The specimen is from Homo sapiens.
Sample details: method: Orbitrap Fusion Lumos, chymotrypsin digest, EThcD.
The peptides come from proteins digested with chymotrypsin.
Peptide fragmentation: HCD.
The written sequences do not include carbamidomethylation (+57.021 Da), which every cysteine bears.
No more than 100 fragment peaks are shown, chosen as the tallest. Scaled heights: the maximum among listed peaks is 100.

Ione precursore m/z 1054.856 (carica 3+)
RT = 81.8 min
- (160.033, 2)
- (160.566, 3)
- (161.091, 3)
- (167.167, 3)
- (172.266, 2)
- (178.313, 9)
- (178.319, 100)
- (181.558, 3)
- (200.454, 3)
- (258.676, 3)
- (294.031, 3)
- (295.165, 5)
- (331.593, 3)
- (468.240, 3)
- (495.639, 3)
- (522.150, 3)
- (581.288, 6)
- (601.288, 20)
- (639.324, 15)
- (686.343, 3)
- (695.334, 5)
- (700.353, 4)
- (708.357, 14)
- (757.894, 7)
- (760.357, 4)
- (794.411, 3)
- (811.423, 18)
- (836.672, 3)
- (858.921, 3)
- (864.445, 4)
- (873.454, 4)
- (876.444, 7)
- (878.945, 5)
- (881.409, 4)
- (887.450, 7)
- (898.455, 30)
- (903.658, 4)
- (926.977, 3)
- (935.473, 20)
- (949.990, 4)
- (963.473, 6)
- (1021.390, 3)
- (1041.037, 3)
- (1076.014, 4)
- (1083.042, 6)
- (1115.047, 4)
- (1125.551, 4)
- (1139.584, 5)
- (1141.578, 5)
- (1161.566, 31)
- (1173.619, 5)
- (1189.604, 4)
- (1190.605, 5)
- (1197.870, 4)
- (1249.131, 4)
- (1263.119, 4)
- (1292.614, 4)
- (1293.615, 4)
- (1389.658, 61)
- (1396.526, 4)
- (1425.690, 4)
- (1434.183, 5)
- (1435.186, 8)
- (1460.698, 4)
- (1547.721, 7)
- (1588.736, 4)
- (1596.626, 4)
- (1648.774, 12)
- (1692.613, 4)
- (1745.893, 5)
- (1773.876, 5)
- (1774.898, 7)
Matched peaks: y5 at 639.324 | y8 +PQA at 935.473 | y8²⁺ at 468.240 | y10 +PE at 1161.566 | y10²⁺ at 581.288 | y11 +M at 1292.614 | y12 +P at 1389.658 | y12²⁺ at 695.334 | y13 +A at 1460.698 | y14 +S at 1547.721 | y15 +T at 1648.774 | b5 at 601.288 | b7 +PL at 811.423 | b8 +S at 898.455 | b12²⁺ at 708.357 | b13²⁺ +V at 757.894 | b16²⁺ +TSA at 887.450 | y19-NH3²⁺ at 1076.014 | b17-H2O²⁺ at 926.977 | y11+i at 1293.615
Putative IDs:
  MQRGQPLSPEKYVTSAPMPEPQAPGRYF | 0.90
Molecular formula: C141H216N38O41S2
Calculated mass: 3161.5427 Da
Share of listed intensity explained: 47%
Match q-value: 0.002
Species: Homo sapiens
Residues whose order the peaks leave open: M1-Q5, P6-L7, P9-Y12, P19-E20, P21-A23, P24-F28